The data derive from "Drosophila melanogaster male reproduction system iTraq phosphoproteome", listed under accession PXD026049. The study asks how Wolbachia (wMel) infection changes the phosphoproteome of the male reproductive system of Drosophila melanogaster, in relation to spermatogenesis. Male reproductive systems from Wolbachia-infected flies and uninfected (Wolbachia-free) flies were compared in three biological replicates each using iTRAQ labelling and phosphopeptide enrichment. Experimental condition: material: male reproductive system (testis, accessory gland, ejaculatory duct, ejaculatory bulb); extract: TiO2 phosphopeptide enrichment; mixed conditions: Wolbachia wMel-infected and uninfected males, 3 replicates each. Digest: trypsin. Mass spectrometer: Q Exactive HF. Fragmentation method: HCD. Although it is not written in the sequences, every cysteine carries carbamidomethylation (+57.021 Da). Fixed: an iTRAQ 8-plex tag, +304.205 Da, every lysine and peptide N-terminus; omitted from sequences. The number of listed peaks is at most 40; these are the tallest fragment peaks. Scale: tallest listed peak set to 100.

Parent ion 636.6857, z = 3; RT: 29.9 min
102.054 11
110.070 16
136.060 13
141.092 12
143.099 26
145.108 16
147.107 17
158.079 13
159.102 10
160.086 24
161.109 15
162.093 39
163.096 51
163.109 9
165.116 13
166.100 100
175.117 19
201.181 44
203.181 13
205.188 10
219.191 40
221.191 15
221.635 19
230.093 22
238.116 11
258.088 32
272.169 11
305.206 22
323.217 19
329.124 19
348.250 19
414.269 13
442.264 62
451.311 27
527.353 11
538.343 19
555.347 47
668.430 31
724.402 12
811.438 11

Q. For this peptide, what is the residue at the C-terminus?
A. K (lysine).

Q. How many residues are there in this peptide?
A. Residue count: 12.

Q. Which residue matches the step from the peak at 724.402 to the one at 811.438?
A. The gap equals 87.036 and corresponds to serine (S), which has a residue mass of 87.032.

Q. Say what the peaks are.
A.
- immonium E, 102.054
- immonium H, 110.070
- b(1)++, 221.635
- tag ion, 305.206
- PCA internal, 329.124
- a(1)+, 414.269
- b(1)+, 442.264
- y(1)+, 451.311
- a(2)+, 527.353
- y(2)+, 538.343
- b(2)+, 555.347
- b(3)+, 668.430
- y(4)+, 724.402
- y(5)+, 811.438

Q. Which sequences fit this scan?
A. HLIPCATSGESK
Conf.: secure, 99%
Alternatives: none close